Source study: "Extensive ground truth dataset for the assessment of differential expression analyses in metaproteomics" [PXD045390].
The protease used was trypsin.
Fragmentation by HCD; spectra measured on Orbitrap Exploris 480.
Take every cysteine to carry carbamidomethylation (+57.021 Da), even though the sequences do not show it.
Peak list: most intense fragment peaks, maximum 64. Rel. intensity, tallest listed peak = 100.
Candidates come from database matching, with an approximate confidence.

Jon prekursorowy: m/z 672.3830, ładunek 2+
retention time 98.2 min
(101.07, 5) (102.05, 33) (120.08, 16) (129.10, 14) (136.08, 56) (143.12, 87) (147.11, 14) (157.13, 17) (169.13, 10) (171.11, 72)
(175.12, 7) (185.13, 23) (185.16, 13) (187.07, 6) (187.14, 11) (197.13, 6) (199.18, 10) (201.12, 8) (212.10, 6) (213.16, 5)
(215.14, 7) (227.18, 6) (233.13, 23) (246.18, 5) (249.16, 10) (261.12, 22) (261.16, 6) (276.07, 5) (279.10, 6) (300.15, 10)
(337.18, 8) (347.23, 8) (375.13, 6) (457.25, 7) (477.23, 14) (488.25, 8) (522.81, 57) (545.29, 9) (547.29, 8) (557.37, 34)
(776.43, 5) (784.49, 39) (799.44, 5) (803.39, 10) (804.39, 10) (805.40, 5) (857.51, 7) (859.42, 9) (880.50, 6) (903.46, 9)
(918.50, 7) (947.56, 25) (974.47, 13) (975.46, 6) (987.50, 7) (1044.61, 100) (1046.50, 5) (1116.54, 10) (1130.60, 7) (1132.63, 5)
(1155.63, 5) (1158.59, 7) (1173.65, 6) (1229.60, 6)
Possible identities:
1. GLEPYINPLTVK, almost certain, 99%
Formula: C63H102N14O18
Theoretical neutral mass: 1342.7497 Da
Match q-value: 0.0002
Measured neutral mass: 1342.751 Da
Order taken from the database: G1-L2, I6-N7, P8-L9
Ion assignments:
(101.07, 5)(?) (102.05, 33)(Imm-E) (120.08, 16)(?) (129.10, 14)(y1-H2O) (136.08, 56)(Imm-Y) (143.12, 87)(a2) (147.11, 14)(y1) (157.13, 17)(?) (169.13, 10)(?) (171.11, 72)(b2)
(175.12, 7)(?) (185.13, 23)(?) (185.16, 13)(?) (187.07, 6)(?) (187.14, 11)(int(LT-CO)) (197.13, 6)(int(LT-H2O)) (199.18, 10)(?) (201.12, 8)(int(TV)) (212.10, 6)(int(NP)) (213.16, 5)(?)
(215.14, 7)(int(LT)) (227.18, 6)(?) (233.13, 23)(int(PY-CO)) (246.18, 5)(y2) (249.16, 10)(?) (261.12, 22)(int(PY)) (261.16, 6)(?) (276.07, 5)(?) (279.10, 6)(?) (300.15, 10)(b3)
(337.18, 8)(?) (347.23, 8)(y3) (375.13, 6)(?) (457.25, 7)(?) (477.23, 14)(?) (488.25, 8)(int(PYIN)) (522.81, 57)(y9^2) (545.29, 9)(?) (547.29, 8)(?) (557.37, 34)(y5)
(776.43, 5)(?) (784.49, 39)(y7) (799.44, 5)(?) (803.39, 10)(?) (804.39, 10)(?) (805.40, 5)(?) (857.51, 7)(?) (859.42, 9)(?) (880.50, 6)(?) (903.46, 9)(?)
(918.50, 7)(?) (947.56, 25)(y8) (974.47, 13)(?) (975.46, 6)(?) (987.50, 7)(?) (1044.61, 100)(y9) (1046.50, 5)(?) (1116.54, 10)(?) (1130.60, 7)(?) (1132.63, 5)(?)
(1155.63, 5)(y10-H2O) (1158.59, 7)(?) (1173.65, 6)(y10) (1229.60, 6)(?)